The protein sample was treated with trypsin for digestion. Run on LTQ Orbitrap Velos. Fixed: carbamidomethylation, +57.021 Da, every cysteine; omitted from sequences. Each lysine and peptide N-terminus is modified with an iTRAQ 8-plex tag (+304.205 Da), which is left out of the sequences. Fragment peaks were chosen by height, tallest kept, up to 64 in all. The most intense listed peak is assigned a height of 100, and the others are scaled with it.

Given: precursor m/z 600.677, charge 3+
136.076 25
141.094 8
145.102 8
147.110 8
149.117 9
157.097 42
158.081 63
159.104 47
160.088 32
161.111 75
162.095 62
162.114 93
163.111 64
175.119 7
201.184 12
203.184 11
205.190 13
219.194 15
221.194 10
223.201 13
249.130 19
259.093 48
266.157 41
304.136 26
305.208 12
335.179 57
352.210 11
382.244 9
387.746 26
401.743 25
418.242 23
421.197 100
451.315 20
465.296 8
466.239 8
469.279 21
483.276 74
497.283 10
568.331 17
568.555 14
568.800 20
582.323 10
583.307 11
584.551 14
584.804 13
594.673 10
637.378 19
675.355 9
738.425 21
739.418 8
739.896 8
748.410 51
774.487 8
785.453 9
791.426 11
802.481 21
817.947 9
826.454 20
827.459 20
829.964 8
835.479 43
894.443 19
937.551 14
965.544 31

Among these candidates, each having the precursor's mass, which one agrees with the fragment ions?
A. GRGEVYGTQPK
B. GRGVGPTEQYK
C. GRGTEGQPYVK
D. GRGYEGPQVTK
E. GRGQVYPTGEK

(E)
Matching b and y ions: 2 for A, 2 for B, 2 for C, 3 for D and 12 for E.

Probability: 99%
Ions assigned: {"451.315": "y1", "637.378": "y3", "738.425": "y4", "835.479": "y5", "418.242": "y5^2", "352.210": "b4^2", "802.481": "b5", "401.743": "b5^2", "965.544": "b6", "483.276": "b6^2", "582.323": "b8^2", "675.355": "b10^2", "785.453": "b5-NH3", "774.487": "a5", "937.551": "a6", "594.673": "precursor-H2O^3", "136.076": "immonium Y", "305.208": "cleaved tag"}